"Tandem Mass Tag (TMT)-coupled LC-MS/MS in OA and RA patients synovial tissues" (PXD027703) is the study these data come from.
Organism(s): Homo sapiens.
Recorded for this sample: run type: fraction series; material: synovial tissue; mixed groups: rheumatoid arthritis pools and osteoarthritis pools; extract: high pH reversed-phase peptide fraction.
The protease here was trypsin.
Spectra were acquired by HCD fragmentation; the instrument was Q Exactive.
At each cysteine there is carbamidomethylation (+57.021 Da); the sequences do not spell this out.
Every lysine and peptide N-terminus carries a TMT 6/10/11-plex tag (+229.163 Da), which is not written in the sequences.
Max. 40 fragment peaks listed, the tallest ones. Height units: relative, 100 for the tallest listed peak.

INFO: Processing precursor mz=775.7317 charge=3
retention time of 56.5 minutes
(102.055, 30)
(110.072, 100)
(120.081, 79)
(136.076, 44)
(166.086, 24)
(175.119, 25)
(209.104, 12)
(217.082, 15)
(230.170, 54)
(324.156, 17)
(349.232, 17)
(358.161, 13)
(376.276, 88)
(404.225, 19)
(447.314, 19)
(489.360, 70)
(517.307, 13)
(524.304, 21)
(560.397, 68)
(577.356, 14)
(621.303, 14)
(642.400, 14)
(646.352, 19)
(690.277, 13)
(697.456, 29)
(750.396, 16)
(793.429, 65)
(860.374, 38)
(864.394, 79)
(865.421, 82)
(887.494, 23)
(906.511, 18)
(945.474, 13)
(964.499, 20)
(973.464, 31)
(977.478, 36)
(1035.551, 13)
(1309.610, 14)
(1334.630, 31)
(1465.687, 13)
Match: DFEQDILEDMYHAIK (confidence 99%)
Modifications: only the fixed ones; Molecular formula: C99[13C]8H163N21[15N]2O32S; Precursor error: -1.4 ppm; Intensity explained: 58%; Bonds covered: 8 of 14
Marked peaks:
mz,ion
102.055,imm E
110.072,imm H
120.081,imm F
136.076,imm Y
209.104,HA internal
230.170,whole tag
349.232,y4^2
358.161,LED internal
376.276,y1
489.360,y2
560.397,y3
621.303,b3
697.456,y4
864.394,b5
977.478,b6
1334.630,b9